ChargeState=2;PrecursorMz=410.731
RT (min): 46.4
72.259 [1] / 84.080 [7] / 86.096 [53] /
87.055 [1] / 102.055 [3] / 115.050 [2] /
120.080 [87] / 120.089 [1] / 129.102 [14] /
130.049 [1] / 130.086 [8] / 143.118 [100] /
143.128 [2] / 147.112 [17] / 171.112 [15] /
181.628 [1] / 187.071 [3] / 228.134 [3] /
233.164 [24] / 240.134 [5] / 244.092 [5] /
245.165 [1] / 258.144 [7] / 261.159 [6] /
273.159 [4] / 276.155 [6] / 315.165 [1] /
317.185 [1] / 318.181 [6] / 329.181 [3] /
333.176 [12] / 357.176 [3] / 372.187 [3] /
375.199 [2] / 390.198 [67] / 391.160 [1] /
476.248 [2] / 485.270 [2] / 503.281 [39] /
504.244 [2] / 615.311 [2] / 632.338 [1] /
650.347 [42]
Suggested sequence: GLFLGGEK (confidence 99%)
Modified residues: none; Theoretical neutral mass: 819.4491 Da; Share of listed intensity explained: 95%; Bond coverage: 6 of 7; Observed mass: 819.447 Da; Cleavage: one end was not made by the enzyme; Order taken from the database: G1-L2
Fragment matches: y1 147.112 | y2 276.155 | y3 333.176 | y4 390.198 | y5 503.281 | y6 650.347 | b2 171.112 | b3 318.181 | y1-H2O 129.102 | y1-NH3 130.086 | y2-H2O 258.144 | y3-H2O 315.165 | y4-H2O 372.187 | y5-H2O 485.270 | y6-H2O 632.338 | a2 143.118 | GG-CO internal 87.055 | GG internal 115.050 | GE internal 187.071 | LGG internal 228.134 | LF-CO internal 233.164 | GGE internal 244.092 | LF internal 261.159 | LGGE internal 357.176 | FLGG internal 375.199 | Imm-K-NH3 84.080 | Imm-L/I 86.096 | Imm-E 102.055 | Imm-F 120.080

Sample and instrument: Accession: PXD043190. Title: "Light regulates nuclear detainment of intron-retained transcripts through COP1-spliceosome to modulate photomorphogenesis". organism=Arabidopsis thaliana. The sample: genotype: DCS2 overexpression (YFP tag); treatment: immunoprecipitation bait DCS2 (YFP tag). The protein sample was treated with trypsin for digestion. Spectra were recorded on Orbitrap Fusion using HCD fragmentation.